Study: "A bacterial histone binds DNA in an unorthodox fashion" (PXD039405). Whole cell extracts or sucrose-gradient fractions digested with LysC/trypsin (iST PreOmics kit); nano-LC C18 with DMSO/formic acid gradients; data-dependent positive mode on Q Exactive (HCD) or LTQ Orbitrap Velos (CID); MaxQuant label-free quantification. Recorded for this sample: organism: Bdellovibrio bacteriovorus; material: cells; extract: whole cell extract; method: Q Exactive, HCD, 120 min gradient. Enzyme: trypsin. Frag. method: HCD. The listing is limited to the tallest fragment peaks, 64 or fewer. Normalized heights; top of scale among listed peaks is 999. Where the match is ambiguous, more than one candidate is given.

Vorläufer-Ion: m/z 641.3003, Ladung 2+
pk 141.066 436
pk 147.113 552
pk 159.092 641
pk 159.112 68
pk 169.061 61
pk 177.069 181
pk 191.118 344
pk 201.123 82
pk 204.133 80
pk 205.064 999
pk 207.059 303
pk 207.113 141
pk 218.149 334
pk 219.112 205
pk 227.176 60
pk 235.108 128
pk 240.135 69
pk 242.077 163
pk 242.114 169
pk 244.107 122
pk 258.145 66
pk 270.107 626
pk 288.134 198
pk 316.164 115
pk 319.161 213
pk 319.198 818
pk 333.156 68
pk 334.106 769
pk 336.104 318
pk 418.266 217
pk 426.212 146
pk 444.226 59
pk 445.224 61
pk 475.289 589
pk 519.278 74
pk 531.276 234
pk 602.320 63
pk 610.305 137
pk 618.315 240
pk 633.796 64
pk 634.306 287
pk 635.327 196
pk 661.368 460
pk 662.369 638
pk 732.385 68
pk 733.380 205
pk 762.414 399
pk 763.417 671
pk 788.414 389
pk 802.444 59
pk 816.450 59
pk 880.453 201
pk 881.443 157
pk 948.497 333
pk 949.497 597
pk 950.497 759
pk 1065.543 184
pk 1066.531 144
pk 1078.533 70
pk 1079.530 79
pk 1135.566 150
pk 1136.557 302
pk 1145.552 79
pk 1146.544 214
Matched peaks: 205.064 b2, 319.198 y3, 334.106 b3, 159.092 Imm-W, 270.107 b3-CH4SO, 475.289 y5, 147.113 y1, 661.368 y6, 141.066 b2-CH4SO, 762.414 y7, 218.149 y2, 948.497 y8, 418.266 y4, 177.069 a2, 201.123 y2-NH3, 240.135 int GVT-H2O, 258.145 int GVT, 444.226 int TWGV
Possible sequences:
1) M(+15.99)GEWTWGVTAK 99%
PTMs: oxidation on M1
Precursor mass error: +0.1 ppm
Cleavages seen: 9 of 10
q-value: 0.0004
Organism: Bdellovibrio bacteriovorus
Precursor neutral mass: 1280.586 Da